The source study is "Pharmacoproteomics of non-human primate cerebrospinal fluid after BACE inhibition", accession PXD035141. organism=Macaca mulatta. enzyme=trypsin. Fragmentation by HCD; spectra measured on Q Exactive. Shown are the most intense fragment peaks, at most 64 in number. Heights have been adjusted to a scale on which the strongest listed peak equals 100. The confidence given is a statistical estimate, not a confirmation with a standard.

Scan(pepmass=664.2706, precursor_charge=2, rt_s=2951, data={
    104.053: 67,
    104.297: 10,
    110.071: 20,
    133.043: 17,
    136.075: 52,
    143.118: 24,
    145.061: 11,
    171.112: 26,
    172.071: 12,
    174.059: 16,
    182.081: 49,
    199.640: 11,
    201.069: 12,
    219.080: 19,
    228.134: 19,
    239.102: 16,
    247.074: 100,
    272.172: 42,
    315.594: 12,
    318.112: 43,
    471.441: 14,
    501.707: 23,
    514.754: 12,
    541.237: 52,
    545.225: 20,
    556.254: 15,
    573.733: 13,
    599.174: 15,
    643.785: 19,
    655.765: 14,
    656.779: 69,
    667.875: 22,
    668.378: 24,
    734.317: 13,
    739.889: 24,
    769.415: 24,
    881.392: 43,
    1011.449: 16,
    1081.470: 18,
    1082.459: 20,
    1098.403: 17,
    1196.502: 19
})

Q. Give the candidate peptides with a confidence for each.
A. MDAEFRHDSGY
ID confidence: confident
Other candidates: none

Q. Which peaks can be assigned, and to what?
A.
* 182.081 = y1
* 239.102 = y2
* 734.317 = y6
* 881.392 = y7
* 1081.470 = y9
* 541.237 = y9^2
* 1196.502 = y10
* 247.074 = b2
* 318.112 = b3
* 501.707 = b8^2
* 545.225 = b9^2
* 573.733 = b10^2
* 219.080 = a2
* 655.765 = parent-17^2
* 145.061 = internal SG
* 104.053 = immonium M
* 110.071 = immonium H
* 136.075 = immonium Y

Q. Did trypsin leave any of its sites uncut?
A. Missed cleavage count: 1; located after R6.

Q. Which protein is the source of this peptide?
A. Amyloid-beta A4 protein (EGK_13348, A0A8J8XRV9), residues 671 to 681 (other genes whose proteins hold it: 1).

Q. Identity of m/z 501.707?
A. Identity of m/z 501.707: b8^2 - the first 8 residues (MDAEFRHD), charge 2+.

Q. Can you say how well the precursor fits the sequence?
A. The error is -2.4 ppm relative to the theoretical m/z of 664.2722.